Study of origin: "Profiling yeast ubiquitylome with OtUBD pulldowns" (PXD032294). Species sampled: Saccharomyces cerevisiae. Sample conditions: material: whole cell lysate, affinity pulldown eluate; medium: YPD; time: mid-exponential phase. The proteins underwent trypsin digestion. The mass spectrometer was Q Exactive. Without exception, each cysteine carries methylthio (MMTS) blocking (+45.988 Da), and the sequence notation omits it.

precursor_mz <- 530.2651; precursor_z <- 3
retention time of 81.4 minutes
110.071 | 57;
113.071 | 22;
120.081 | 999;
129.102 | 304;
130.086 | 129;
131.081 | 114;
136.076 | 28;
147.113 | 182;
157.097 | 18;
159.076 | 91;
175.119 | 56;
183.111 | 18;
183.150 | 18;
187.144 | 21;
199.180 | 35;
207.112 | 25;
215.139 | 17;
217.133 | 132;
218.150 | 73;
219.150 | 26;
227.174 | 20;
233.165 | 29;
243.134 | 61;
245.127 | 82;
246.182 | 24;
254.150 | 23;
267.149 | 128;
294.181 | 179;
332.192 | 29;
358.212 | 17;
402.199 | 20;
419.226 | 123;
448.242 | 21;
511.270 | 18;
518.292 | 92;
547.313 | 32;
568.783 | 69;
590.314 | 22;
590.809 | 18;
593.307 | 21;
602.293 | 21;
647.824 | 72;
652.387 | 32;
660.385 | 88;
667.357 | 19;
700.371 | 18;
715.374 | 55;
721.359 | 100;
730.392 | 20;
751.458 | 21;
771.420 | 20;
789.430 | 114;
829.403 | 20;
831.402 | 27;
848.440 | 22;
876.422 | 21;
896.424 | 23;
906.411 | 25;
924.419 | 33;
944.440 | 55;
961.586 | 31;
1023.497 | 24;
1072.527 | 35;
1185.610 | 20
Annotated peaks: 147.11 y1; 218.15 y2; 332.19 y3; 419.23 y4; 518.29 y5; 1023.50 y10; 590.31 y11++; 647.82 y12++; 721.36 y13++; 924.42 b8; 129.10 y1-H2O; 130.09 y1-NH3; 402.20 y4-NH3; 906.41 b8-H2O; 267.15 a2; 896.42 a8; 120.08 immonium F
Best candidate: FFDRPSSSFVSNAK (confidence 99%)
PTMs: none | Formula: C72H105N19O22 | Calculated monoisotopic mass: 1587.7682 Da | Error: +3.3 ppm | Source protein: Growth regulation protein (WHI2, P12611) | Location: 124-137 | Neutral mass: 1587.773 Da